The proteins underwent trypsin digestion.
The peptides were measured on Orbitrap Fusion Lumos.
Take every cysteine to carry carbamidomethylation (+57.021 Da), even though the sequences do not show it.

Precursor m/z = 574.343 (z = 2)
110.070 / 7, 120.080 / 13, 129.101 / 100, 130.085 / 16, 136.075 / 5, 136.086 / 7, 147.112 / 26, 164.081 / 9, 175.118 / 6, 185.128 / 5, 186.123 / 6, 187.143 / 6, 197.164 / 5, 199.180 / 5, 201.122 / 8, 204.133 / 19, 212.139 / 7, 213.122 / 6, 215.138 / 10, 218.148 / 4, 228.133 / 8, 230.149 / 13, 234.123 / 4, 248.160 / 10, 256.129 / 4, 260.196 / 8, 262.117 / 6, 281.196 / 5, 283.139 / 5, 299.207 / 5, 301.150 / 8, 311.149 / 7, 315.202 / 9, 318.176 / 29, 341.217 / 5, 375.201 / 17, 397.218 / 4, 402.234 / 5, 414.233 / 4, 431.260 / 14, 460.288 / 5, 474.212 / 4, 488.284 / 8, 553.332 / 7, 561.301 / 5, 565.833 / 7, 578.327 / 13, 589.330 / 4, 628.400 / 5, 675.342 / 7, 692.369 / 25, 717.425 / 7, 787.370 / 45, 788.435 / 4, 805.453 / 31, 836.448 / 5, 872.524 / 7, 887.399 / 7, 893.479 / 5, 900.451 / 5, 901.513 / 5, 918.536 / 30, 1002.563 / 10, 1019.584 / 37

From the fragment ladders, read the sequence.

With a charge of 2+, the precursor at m/z 574.343 amounts to 1146.671 Da as a neutral molecule.

In the y series, reading runs from the C-terminus and begins at water plus a proton (19.018):
y1 147.112: +128.094 = K
y2 204.133: +57.021 = G
y3 318.176: +114.043 = N
y4 431.260: +113.084 = L/I
y5 578.327: +147.067 = F
y6 692.369: +114.042 = N
y7 805.453: +113.084 = L/I
y8 918.536: +113.083 = L/I
y9 1019.584: +101.048 = T
Last y ion to MH+: 128.09 = K

Series: b; read from: N-terminus; start: a proton (1.007):
b2 230.149: +229.142 = a mass that would fit K + T
b(n) 717.425: +487.276 = an unread stretch

The matching sequence is KTILNFLNGK, which has a calculated mass of 1146.676 Da. The steps do not tell L from I, so the letters chosen there are not shown by the ladders.

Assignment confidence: 99%
Fragment assignments: 120.080 is F immonium | 129.101 is y1-H2O | 130.085 is y1-NH3 | 147.112 is y1 | 186.123 is y2-H2O | 187.143 is int. TI-CO | 204.133 is y2 | 212.139 is b2-H2O | 213.122 is b2-NH3 | 215.138 is int. TI | 228.133 is int. LN | 230.149 is b2 | 234.123 is int. NF-CO | 262.117 is int. NF | 301.150 is y3-NH3 | 318.176 is y3 | 341.217 is int. ILN | 375.201 is int. LNF | 414.233 is y4-NH3 | 431.260 is y4 | 488.284 is int. ILNF | 553.332 is b5-NH3 | 561.301 is y5-NH3 | 565.833 is prec-NH3^2 | 578.327 is y5 | 675.342 is y6-NH3 | 692.369 is y6 | 717.425 is b6 | 805.453 is y7 | 901.513 is y8-NH3 | 918.536 is y8 | 1002.563 is y9-NH3 | 1019.584 is y9